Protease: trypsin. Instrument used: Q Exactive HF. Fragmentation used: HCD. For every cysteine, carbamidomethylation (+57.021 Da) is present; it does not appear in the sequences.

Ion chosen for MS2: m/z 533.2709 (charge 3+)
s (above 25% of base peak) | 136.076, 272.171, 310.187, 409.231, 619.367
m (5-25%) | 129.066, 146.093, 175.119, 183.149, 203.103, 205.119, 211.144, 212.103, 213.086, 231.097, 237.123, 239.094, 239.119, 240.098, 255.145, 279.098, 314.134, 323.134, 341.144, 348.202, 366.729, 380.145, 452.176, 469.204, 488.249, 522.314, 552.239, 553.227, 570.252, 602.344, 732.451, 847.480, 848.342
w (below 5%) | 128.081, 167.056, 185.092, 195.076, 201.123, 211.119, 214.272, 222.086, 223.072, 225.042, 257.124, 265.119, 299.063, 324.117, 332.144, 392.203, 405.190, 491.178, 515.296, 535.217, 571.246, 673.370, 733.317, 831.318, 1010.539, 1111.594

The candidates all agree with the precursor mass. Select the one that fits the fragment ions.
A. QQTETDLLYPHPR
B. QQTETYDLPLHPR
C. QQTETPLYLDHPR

Chosen: B (QQTETYDLPLHPR). The number of matched b and y ions is 7 for A, 13 for B and 7 for C.

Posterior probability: 99%
Explained peaks: 136.08 -> imm(Y) | 175.12 -> y1 | 183.15 -> int LP-CO | 203.10 -> int TE-CO | 205.12 -> y3^2 | 211.14 -> int LP | 213.09 -> int TE-H2O | 231.10 -> int TE | 237.12 -> int TY-CO | 240.10 -> b2-NH3 | 255.15 -> y2-NH3 | 257.12 -> b2 | 265.12 -> int TY | 272.17 -> y2 | 279.10 -> int YD | 310.19 -> y5^2 | 314.13 -> int TET-H2O | 332.14 -> int TET | 341.14 -> b3-NH3 | 348.20 -> int PLH | 366.73 -> y6^2 | 380.15 -> int TYD | 392.20 -> y3-NH3 | 409.23 -> y3 | 469.20 -> b4-H2O | 522.31 -> y4 | 570.25 -> b5-H2O | 602.34 -> y5-NH3 | 619.37 -> y5 | 732.45 -> y6 | 733.32 -> b6-H2O | 847.48 -> y7 | 848.34 -> b7-H2O | 1010.54 -> y8 | 1111.59 -> y9